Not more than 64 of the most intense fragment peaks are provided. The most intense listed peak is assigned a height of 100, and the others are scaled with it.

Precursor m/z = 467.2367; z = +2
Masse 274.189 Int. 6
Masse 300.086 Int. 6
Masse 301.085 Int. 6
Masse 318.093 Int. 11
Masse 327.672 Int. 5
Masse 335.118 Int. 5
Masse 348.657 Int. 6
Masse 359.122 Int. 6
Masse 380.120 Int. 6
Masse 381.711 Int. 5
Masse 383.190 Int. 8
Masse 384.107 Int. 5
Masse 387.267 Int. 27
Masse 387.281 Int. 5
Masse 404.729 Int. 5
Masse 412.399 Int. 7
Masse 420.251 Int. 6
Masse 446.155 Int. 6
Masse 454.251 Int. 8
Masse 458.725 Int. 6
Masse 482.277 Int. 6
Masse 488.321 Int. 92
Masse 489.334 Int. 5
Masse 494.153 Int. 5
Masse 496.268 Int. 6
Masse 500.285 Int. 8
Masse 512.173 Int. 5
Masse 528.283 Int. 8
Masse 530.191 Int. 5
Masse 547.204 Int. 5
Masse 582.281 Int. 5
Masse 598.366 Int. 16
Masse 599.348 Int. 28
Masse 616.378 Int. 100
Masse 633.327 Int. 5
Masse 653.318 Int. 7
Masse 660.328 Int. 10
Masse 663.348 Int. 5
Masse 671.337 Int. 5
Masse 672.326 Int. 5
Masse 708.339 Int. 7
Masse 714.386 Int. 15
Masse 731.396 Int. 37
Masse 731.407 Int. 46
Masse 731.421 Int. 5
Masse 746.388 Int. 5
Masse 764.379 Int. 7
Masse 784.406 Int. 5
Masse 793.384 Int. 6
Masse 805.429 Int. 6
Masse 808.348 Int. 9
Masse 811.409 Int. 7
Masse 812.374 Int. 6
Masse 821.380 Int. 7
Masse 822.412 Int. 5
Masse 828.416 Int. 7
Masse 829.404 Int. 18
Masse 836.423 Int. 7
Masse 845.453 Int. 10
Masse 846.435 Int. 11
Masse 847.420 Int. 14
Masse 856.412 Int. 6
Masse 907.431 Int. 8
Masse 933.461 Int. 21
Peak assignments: 274.189 y2 +VR; 387.267 y3 +I; 488.321 y4 +T; 616.378 y5 +Q; 731.407 y6 +D; 846.435 y7 +N[Deamidated]; 318.093 b3 +SN[Deamidated]D; 446.155 b4 +Q; 547.204 b5 +T; 598.366 y5-H2O; 599.348 y5-NH3; 714.386 y6-NH3; 828.416 y7-H2O; 829.404 y7-NH3; 300.086 b3-H2O; 458.725 precursor-NH3^2; 933.461 precursor; 359.122 internal N[Deamidated]DQ
Candidate sequences:
* SN[Deamidated]DQTIVR (confident)
Formula: C37H64N12O16
Mass error: +2.7 ppm
Backbone bonds with an ion: 6 of 7
Protein's organism: Chryseobacterium nematophagum

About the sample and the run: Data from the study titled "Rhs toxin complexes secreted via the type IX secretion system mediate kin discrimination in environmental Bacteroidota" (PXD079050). The biological material was derived from Chryseobacterium nematophagum. Recorded for this sample: material: culture supernatant (secreted proteins); genotype: wild type; time: overnight culture; extract: TCA precipitation. Digest: trypsin. Instrument | timsTOF HT.